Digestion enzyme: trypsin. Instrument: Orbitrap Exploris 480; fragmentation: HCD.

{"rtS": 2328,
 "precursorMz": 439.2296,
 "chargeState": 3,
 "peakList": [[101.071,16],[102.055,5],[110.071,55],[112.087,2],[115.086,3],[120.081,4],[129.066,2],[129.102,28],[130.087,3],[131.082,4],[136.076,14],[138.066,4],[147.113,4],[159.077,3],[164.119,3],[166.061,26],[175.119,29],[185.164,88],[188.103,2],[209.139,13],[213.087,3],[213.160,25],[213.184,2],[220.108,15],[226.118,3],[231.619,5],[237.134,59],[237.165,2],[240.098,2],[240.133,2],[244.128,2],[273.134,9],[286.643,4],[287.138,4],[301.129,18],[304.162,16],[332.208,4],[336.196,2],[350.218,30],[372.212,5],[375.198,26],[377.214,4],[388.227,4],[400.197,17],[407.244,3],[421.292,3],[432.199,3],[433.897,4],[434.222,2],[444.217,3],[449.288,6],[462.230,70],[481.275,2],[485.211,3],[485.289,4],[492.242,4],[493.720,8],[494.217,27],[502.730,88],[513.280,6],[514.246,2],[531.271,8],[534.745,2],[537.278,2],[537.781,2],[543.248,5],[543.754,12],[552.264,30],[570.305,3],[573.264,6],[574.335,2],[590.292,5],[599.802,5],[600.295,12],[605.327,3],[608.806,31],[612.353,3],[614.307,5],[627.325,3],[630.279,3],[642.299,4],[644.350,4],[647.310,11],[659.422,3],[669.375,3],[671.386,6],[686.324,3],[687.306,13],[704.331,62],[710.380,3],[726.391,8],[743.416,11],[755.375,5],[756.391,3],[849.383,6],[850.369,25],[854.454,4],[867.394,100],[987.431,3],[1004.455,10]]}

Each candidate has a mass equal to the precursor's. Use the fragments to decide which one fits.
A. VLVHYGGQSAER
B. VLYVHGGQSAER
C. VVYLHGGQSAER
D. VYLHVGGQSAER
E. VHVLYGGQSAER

Option A.

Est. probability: 0.99
Ion assignments: [(101.071, "imm. Q"), (102.055, "imm. E"), (110.071, "imm. H"), (112.087, "imm. R-NH3"), (131.082, "internal SA-CO"), (136.076, "imm. Y"), (159.077, "internal SA"), (175.119, "y1"), (185.164, "a2"), (188.103, "y3^2"), (209.139, "internal VH-CO"), (213.160, "b2"), (231.619, "y4^2"), (237.134, "internal VH"), (273.134, "internal HY-CO"), (286.643, "y5-H2O^2"), (287.138, "y2-NH3"), (301.129, "internal HY"), (304.162, "y2"), (350.218, "internal LVH"), (375.198, "y3"), (400.197, "internal VHY"), (421.292, "a4"), (444.217, "y4-H2O"), (449.288, "b4"), (462.230, "y4"), (493.720, "y9-H2O^2"), (494.217, "y9-NH3^2"), (502.730, "y9^2"), (513.280, "internal LVHY"), (543.754, "y10-NH3^2"), (552.264, "y10^2"), (573.264, "y5-NH3"), (590.292, "y5"), (599.802, "y11-H2O^2"), (600.295, "y11-NH3^2"), (608.806, "y11^2"), (612.353, "b5"), (630.279, "y6-NH3"), (647.310, "y6"), (669.375, "b6"), (686.324, "y7-H2O"), (687.306, "y7-NH3"), (704.331, "y7"), (726.391, "b7"), (849.383, "y8-H2O"), (850.369, "y8-NH3"), (854.454, "b8"), (867.394, "y8"), (987.431, "y9-NH3"), (1004.455, "y9")]